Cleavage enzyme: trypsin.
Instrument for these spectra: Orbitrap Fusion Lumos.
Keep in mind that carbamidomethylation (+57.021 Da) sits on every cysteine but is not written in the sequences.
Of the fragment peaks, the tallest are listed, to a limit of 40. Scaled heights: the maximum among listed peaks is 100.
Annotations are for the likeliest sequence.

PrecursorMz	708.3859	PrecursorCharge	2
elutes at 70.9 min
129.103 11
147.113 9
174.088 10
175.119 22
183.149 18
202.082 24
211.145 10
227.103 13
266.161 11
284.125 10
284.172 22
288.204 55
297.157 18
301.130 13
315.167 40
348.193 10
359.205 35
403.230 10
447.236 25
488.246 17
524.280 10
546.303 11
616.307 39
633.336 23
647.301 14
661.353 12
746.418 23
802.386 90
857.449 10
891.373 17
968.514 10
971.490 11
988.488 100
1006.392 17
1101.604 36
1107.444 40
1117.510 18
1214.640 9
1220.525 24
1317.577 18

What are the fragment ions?
mz,ion
147.113,y1
284.172,y2
447.236,y3
546.303,y4
633.336,y5
746.418,y6
1101.604,y9
202.082,b2
315.167,b3
129.103,y1-H2O
266.161,y2-H2O
616.307,y5-NH3
857.449,y7-NH3
971.490,y8-NH3
297.157,b3-H2O
524.280,b5-H2O
174.088,a2

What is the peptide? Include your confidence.
NSLLNQLSVYHK, almost certain
Probable second peptide in the scan: GSGPEWWQEPSR [z=2] - y1 175.119, y3 359.205, y4 488.246, y6 802.386, y8 1117.510